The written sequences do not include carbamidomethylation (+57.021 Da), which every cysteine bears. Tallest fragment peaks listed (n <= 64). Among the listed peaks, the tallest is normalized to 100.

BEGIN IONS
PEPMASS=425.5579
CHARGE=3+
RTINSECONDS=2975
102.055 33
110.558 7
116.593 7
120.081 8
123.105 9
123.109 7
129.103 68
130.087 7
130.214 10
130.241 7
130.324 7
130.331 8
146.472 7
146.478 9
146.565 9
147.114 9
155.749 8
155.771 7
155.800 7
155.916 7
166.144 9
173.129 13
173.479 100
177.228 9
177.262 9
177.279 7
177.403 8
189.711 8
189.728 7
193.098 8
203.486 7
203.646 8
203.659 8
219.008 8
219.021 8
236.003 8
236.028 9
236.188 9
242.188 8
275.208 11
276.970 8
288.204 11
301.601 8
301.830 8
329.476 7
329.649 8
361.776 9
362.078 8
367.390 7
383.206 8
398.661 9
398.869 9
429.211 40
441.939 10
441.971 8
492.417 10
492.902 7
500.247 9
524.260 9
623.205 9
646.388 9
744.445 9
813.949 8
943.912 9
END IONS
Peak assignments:
- y1, 147.114
- y2, 275.208
- y5, 646.388
- b4, 429.211
- b5, 500.247
- y1-H2O, 129.103
- y1-NH3, 130.087
- immonium E, 102.055
Best hit: KGQDAEEELKK (strong)
PTMs: none
Precursor mass error: +0.4 ppm
Intensity explained: 25%
Bond coverage: 5 of 10
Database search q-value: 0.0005
Neutral mass: 1273.652 Da

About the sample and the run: The specimen is from Nitratidesulfovibrio vulgaris str. Hildenborough. Conditions of this sample: strain: Hildenborough DSM 644; material: whole cell pellet; treatment: no sulfamethoxazole; dose: 0 µM; medium: hydrogen, acetate, sulfate; time: day 31, late stationary phase; extract: tryptic digest of crude extract. Proteins were subjected to digestion with trypsin. These are HCD spectra acquired on Orbitrap Fusion.